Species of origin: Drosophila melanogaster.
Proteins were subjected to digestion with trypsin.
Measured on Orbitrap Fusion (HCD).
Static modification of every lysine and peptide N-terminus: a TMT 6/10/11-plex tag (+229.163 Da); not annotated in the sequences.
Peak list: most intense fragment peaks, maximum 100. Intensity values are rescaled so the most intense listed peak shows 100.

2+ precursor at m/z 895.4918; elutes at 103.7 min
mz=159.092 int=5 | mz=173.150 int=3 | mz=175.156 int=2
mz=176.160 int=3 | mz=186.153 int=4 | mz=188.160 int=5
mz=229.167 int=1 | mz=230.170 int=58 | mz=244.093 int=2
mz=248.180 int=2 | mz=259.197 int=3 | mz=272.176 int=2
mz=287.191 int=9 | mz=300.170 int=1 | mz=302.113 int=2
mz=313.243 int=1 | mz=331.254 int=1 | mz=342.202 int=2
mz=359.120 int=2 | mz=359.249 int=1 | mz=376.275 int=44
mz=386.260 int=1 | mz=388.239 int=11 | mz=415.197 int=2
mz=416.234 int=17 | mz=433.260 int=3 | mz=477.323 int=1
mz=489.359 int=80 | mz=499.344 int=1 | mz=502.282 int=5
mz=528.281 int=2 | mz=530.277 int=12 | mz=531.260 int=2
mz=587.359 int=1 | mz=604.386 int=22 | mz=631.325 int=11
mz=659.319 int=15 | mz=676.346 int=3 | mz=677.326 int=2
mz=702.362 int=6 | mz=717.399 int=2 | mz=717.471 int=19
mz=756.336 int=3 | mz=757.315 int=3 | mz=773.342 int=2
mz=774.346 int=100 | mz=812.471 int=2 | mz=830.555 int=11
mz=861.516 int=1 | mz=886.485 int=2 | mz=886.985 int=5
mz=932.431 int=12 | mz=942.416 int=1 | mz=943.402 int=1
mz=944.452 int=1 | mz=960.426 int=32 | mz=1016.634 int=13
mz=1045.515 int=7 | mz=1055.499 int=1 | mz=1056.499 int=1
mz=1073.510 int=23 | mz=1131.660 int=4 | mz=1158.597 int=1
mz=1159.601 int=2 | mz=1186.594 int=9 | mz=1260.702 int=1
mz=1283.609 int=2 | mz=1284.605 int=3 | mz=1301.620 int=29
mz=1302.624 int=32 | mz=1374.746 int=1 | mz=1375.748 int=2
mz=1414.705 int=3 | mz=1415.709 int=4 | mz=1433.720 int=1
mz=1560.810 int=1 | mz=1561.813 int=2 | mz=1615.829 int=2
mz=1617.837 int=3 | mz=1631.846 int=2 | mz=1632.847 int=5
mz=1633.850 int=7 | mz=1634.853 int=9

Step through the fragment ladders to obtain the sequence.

The precursor appears at m/z 895.4918 with charge 2+; its neutral mass is 1788.969 Da.

y ions read from the C-terminal end; the starting point is water plus a proton (19.018):
y1 376.275: +357.257 = K(+229.16)
y2 489.359: +113.084 = L/I
y3 604.386: +115.027 = D
y4 717.471: +113.085 = L/I
y5 830.555: +113.084 = L/I
y6 1016.634: +186.079 = W
y7 1131.660: +115.026 = D
y8 1260.702: +129.042 = E
y9 1374.746: +114.044 = N
MH+ minus the last y ion: 415.23 = perhaps W, or A + D, or E + G, after taking off the terminal +229.16 (order unknown)

b ladder, starting at 1.007 for a proton, read from the N-terminus:
b1 287.191: +286.184 = G with the terminal +229.16
b2 416.234: +129.043 = E
b3 530.277: +114.043 = N
b4 659.319: +129.042 = E
b5 774.346: +115.027 = D
b6 960.426: +186.080 = W
b7 1073.510: +113.084 = L/I
b8 1186.594: +113.084 = L/I
b9 1301.620: +115.026 = D
b10 1414.705: +113.085 = L/I
Last b ion to MH+ minus water: 357.26 = K(+229.16)

The match is GENEDWLLDIK (calculated mass 1788.966 Da). The steps do not tell L from I, so the letters chosen there are not shown by the ladders.

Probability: 99%
Peaks accounted for:
* 376.275 = y1
* 489.359 = y2
* 604.386 = y3
* 717.471 = y4
* 830.555 = y5
* 1016.634 = y6
* 1131.660 = y7
* 1260.702 = y8
* 1374.746 = y9
* 287.191 = b1
* 416.234 = b2
* 530.277 = b3
* 659.319 = b4
* 774.346 = b5
* 960.426 = b6
* 1073.510 = b7
* 1186.594 = b8
* 1301.620 = b9
* 1414.705 = b10
* 359.249 = y1-17
* 587.359 = y3-17
* 756.336 = b5-18
* 757.315 = b5-17
* 942.416 = b6-18
* 943.402 = b6-17
* 1055.499 = b7-18
* 1283.609 = b9-18
* 1284.605 = b9-17
* 259.197 = a1
* 388.239 = a2
* 502.282 = a3
* 631.325 = a4
* 932.431 = a6
* 1045.515 = a7
* 1158.597 = a8
* 886.485 = parent-18^2
* 886.985 = parent-17^2
* 244.093 = int EN
* 272.176 = int WL-28
* 300.170 = int WL
* 302.113 = int DW
* 342.202 = int LLD
* 359.120 = int NED
* 415.197 = int DWL
* 528.281 = int DWLL
* 159.092 = imm. W
* 230.170 = cleaved tag
* 1056.499 = b7-18 M+1
* 1159.601 = a8 M+1
* 1302.624 = b9 M+1
* 1375.748 = y9 M+1
* 1415.709 = b10 M+1